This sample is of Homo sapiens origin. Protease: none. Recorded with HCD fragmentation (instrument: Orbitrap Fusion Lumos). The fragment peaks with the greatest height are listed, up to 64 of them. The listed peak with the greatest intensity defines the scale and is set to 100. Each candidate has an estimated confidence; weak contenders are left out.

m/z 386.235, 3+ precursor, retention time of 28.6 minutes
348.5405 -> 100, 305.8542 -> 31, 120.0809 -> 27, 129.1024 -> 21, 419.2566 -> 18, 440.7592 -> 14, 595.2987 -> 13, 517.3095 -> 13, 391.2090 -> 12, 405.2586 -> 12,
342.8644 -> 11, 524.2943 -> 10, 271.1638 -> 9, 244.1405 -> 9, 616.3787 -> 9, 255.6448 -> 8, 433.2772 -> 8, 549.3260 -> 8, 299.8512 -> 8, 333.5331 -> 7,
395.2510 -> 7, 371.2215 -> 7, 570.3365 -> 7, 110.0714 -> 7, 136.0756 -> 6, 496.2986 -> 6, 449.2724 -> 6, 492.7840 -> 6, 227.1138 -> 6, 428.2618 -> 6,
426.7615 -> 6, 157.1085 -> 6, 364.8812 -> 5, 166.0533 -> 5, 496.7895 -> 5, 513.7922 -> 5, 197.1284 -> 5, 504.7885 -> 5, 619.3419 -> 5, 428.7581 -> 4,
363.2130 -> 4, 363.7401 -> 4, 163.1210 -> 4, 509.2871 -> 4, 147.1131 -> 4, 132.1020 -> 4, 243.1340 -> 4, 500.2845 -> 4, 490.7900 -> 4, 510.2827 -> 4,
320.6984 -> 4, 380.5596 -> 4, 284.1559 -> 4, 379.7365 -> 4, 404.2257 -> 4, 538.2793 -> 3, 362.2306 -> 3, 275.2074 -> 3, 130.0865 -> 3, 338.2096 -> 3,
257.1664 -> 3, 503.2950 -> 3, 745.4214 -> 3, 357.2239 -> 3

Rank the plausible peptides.
RRVEVTRQL (very strong, 99%)

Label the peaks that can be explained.
- 132.1020: y1
- 517.3095: y4
- 616.3787: y5
- 745.4214: y6
- 157.1085: b2 2+
- 271.1638: b4 2+
- 320.6984: b5 2+
- 371.2215: b6 2+
- 449.2724: b7 2+
- 243.1340: y2-NH3
- 500.2845: y4-NH3
- 395.2510: b3-NH3
- 524.2943: b4-NH3
- 440.7592: b7-NH3 2+
- 504.7885: b8-NH3 2+
- 380.5596: precursor-NH3 3+